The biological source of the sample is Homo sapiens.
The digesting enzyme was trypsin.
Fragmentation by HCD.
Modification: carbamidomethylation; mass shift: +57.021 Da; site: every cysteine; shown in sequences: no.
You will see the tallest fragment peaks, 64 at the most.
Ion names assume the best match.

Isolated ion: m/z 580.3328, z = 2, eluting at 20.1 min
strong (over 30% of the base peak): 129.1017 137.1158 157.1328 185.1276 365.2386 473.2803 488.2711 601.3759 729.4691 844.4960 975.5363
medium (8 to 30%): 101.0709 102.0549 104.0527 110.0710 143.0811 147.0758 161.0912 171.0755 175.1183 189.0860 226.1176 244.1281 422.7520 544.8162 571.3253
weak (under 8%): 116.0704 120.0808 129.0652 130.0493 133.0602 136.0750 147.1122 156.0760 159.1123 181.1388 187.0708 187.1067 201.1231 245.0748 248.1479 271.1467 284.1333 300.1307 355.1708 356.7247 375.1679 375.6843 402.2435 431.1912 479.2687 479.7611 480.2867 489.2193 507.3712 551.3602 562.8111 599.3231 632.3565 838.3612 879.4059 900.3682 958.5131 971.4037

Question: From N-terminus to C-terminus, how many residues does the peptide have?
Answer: 10 amino acid residues.

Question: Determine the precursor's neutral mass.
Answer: Neutral mass = 2 × (m/z − 1.00728) = 1158.651 Da.

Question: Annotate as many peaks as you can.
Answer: y1 175.1183; y3 402.2435; y4 473.2803; y5 601.3759; y6 729.4691; y6++ 365.2386; y7 844.4960; y7++ 422.7520; y8 975.5363; y8++ 488.2711; y9++ 544.8162; b2 185.1276; b4 431.1912; y6-NH3++ 356.7247; y8-NH3 958.5131; y8-H2O++ 479.2687; y8-NH3++ 479.7611; a2 157.1328; precursor-H2O++ 571.3253; int. DK 244.1281; int. MDK 375.1679; Imm-M 104.0527

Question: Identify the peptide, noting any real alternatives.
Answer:
- AIMDKKANIR	99%

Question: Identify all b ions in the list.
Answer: b2 and b4.